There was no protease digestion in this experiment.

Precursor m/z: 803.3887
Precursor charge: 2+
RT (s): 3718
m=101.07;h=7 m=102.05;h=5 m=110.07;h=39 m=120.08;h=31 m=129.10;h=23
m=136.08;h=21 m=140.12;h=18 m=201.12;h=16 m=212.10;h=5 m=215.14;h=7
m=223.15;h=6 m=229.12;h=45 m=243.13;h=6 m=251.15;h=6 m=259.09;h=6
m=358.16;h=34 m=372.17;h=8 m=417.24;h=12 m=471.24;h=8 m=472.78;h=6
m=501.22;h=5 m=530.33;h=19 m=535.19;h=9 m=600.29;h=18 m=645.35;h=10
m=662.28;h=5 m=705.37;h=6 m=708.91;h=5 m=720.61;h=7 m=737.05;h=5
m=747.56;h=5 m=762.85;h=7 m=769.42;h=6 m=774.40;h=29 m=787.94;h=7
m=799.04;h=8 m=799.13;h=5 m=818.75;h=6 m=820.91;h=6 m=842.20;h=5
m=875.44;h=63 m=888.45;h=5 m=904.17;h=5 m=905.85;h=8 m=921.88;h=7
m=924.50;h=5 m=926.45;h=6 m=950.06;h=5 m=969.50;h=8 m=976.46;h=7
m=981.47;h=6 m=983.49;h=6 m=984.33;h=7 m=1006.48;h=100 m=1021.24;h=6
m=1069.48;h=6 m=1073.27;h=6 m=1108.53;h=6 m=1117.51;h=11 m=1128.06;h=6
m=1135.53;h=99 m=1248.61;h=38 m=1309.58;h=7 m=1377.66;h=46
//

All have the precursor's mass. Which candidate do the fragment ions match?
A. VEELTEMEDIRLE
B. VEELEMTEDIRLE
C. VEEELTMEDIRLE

It is B, VEELEMTEDIRLE. Matching the b and y ions to the spectrum gives 10 for A, 13 for B and 10 for C.

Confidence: 0.99
Annotated peaks: imm(E) (102.05), a2 (201.12), b2 (229.12), y2-18 (243.13), EE internal (259.09), b3 (358.16), EEL internal (372.17), y3 (417.24), b4 (471.24), EELE internal (501.22), y4 (530.33), b5 (600.29), y5 (645.35), y6 (774.40), y7 (875.44), y8 (1006.48), y9-18 (1117.51), y9 (1135.53), y10 (1248.61), y11 (1377.66)